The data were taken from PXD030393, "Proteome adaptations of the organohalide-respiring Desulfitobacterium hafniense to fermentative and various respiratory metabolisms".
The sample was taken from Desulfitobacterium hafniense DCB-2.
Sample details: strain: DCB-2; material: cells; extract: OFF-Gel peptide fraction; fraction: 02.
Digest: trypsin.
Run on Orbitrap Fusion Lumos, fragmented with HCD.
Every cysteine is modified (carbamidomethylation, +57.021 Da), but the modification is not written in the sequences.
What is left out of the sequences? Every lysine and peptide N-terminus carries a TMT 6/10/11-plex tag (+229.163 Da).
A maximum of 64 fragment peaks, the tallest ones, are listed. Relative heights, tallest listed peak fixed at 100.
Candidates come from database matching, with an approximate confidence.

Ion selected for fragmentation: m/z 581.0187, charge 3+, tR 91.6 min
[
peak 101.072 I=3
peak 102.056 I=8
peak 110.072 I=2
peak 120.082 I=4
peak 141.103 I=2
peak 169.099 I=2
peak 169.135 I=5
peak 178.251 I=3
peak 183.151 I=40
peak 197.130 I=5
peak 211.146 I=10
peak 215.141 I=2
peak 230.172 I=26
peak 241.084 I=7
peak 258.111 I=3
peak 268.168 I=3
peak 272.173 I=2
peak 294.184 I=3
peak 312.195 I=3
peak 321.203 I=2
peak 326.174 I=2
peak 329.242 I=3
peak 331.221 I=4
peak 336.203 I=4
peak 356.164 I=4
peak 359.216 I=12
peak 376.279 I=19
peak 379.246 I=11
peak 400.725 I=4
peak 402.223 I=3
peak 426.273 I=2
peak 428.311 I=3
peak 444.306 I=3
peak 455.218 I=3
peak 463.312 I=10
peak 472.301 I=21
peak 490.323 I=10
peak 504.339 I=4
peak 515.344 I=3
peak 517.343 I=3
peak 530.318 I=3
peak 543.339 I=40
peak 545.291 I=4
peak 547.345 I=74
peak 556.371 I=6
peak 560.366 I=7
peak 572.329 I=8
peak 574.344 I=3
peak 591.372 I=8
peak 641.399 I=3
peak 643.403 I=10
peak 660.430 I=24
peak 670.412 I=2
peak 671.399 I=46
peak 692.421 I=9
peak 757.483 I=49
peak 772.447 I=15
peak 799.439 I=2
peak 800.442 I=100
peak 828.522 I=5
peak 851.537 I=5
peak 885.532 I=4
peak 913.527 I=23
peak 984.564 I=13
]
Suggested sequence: ELAQELAPIGNK
Conf.: high
Could also be: nothing close
Mods: only the fixed ones | Formula: C72[13C]8H135N17[15N]2O23 | Error: +8.9 ppm | Matched intensity: 81% | Bond coverage: 11 of 11 | Organism: Desulfitobacterium hafniense | Precursor neutral mass: 1740.034 Da | Cleavage: one end was not made by the enzyme
Marked peaks: b5 = 800.442, y3 = 547.345, y5 = 757.483, b4 = 671.399, b3 = 543.339, int. PI-CO = 183.151, cleaved tag = 230.172, y4 = 660.430, b6 = 913.527, b2 = 472.301, y1 = 376.279, a5 = 772.447, b7 = 984.564, b1 = 359.216, y5(2+) = 379.246, int. PI = 211.146, y2 = 490.323, y4-NH3 = 643.403, E immonium = 102.056, y6 = 828.522, a6 = 885.532, a1 = 331.221, int. QE = 258.111, int. PIG = 268.168, Q immonium = 101.072, a3 = 515.344, a2 = 444.306, y3-NH3 = 530.318, int. AP-CO = 141.103, int. AP = 169.099